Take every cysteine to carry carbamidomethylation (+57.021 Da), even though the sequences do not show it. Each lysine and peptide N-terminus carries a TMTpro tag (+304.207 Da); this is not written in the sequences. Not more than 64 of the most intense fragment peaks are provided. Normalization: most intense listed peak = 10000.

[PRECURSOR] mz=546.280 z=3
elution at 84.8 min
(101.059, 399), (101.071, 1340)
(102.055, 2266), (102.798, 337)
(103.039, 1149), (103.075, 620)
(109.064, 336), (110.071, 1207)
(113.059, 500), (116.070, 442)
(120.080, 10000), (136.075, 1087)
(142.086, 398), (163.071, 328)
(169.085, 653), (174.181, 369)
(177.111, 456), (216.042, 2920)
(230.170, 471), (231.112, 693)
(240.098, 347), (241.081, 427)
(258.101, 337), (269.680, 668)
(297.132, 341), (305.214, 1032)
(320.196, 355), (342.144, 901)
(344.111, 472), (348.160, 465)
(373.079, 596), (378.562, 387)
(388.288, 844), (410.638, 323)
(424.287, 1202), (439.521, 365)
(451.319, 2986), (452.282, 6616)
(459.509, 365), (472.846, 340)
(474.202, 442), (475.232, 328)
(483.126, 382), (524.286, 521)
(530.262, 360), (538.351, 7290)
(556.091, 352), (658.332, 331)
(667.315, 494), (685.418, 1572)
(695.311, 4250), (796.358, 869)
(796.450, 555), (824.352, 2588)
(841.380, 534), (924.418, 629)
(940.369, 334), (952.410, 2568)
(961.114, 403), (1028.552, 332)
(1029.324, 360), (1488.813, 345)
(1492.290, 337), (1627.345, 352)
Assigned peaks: [(120.08, "immonium F"), (538.35, "y2"), (452.28, "b1"), (695.31, "b2"), (451.32, "y1"), (216.04, "immonium Y(ph)"), (824.35, "b3"), (952.41, "b4"), (102.06, "immonium E"), (685.42, "y3"), (101.07, "immonium Q"), (424.29, "a1"), (136.08, "immonium Y"), (305.21, "cleaved tag"), (796.36, "a3"), (269.68, "y2++"), (924.42, "a4"), (373.08, "int(Y[Phospho]E)"), (796.45, "y4-NH3"), (667.32, "a2")]
ID: FY[Phospho]EQFSK
Reliability: almost certain
Other contenders: none
Mods: phosphorylation on Y2 | Chemical formula: C62[13C]14H112N11[15N]4O22P | Theoretical neutral mass: 1635.8195 Da | Matched intensity: 72% | Precursor neutral mass: 1635.818 Da | Order not fixed by the main ion series: none

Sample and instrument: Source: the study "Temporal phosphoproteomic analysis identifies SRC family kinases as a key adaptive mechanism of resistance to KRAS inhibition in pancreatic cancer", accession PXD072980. Organism of origin: Homo sapiens. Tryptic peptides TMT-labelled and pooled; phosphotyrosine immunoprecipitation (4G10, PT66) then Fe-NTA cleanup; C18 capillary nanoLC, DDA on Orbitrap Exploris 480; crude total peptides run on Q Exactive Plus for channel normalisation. Experimental condition: material: pancreatic cancer cells. Digestion: trypsin. The instrument was Orbitrap Exploris 480, and the fragmentation method was HCD.